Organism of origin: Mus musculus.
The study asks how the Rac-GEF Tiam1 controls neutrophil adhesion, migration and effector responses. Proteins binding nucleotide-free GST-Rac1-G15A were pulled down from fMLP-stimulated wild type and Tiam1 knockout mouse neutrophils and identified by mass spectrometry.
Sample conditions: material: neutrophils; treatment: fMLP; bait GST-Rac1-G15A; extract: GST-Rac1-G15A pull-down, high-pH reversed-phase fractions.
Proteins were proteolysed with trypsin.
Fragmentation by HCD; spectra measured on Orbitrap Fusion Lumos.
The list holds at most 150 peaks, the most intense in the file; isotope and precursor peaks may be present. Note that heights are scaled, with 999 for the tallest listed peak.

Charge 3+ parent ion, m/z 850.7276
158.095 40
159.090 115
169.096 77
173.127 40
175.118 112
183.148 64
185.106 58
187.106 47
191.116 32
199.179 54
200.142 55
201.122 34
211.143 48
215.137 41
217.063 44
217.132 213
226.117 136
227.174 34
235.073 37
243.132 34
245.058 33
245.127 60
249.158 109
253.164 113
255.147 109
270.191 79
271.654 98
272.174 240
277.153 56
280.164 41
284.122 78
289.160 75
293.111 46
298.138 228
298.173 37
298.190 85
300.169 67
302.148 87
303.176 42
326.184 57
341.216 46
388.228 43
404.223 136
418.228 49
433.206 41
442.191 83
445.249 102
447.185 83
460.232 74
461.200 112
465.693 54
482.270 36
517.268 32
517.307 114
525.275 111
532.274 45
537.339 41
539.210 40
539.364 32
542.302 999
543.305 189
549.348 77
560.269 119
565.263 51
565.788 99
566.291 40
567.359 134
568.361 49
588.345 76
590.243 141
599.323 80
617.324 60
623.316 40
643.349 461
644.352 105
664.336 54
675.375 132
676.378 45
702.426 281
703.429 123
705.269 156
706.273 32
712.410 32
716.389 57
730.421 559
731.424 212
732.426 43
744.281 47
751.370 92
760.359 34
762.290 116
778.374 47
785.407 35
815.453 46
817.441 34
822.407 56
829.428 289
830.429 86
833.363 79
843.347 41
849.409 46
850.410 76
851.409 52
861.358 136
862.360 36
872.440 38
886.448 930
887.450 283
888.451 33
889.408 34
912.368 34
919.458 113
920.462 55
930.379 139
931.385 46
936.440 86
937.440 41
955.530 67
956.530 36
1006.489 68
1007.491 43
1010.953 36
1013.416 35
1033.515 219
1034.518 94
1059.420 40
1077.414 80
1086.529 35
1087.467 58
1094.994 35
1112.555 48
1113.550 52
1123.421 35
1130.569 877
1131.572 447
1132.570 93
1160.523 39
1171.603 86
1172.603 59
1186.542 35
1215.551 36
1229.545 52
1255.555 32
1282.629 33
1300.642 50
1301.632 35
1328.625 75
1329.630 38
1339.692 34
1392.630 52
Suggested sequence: (+26.02)-WLPAEYEDGVSM(+15.99)PFGWTPGVNR (prob. 0.85)
Theoretical neutral mass: 2549.1685 Da
Explained intensity: 52%
Bonds covered: 14 of 21
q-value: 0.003
Source protein: Myeloperoxidase (Mpo, P11247)
Location: 172-193
Species: Mus musculus
Observed mass: 2549.161 Da
Fragment matches:
159.090	immonium W
169.096	PA internal
175.118	y(1)
183.148	LP-CO internal
185.106	a(1)
187.106	VS internal
211.143	LP internal
217.063	SM(+15.99)-H2O internal
217.132	PF-CO internal
235.073	SM(+15.99) internal
245.127	PF internal
271.654	y(5)²⁺
289.160	y(2)
293.111	EY internal
298.138	PAE internal
298.190	a(2)
302.148	PFG internal
326.184	b(2)
388.228	y(3)
445.249	y(4)
461.200	PAEY internal
525.275	y(5)-NH3
542.302	y(5)
543.305	y(5)+i
565.788	y(10)²⁺
566.291	y(10)²⁺+i
590.243	PAEYE internal
623.316	b(5)
643.349	y(6)
644.352	y(6)+i
705.269	PAEYED internal
706.273	PAEYED internal+i
829.428	y(7)
830.429	y(7)+i
886.448	y(8)
887.450	y(8)+i
888.451	y(8)+2i
1033.515	y(9)
1034.518	y(9)+i
1087.467	b(9)
1112.555	y(10)-H2O
1113.550	y(10)-NH3
1130.569	y(10)
1131.572	y(10)+i
1132.570	y(10)+2i
1160.523	y(21)-H2O²⁺
1186.542	b(10)
1255.555	b(11)-H2O
1300.642	y(12)-CH4SO